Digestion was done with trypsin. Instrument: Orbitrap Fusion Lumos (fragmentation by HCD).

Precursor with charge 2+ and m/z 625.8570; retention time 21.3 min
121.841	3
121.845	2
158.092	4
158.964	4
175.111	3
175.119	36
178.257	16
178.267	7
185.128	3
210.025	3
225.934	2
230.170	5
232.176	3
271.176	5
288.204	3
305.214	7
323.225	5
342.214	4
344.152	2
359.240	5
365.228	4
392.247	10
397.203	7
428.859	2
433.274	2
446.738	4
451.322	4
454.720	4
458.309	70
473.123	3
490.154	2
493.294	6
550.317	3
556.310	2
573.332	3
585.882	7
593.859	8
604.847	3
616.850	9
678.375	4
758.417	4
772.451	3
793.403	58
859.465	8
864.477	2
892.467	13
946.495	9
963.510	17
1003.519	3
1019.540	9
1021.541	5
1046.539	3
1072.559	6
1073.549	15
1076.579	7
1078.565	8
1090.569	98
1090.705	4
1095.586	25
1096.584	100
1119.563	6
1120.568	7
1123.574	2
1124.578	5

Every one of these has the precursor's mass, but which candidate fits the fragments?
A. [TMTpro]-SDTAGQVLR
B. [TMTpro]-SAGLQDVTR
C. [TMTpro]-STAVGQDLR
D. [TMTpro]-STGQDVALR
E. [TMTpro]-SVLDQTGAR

Option D.

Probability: 0.99
Matched peaks: 458.309 is y4, 793.403 is b5, 175.119 is y1, 963.510 is b7, 892.467 is b6, 392.247 is b1, 616.850 is parent-18^2, 859.465 is y8, 305.214 is tag ion, 493.294 is b2, 271.176 is y2-17, 359.240 is y3, 678.375 is b4, 342.214 is y3-17, 158.092 is y1-17, 758.417 is y7, 288.204 is y2, 550.317 is b3, 573.332 is y5, 864.477 is a6, 556.310 is y5-17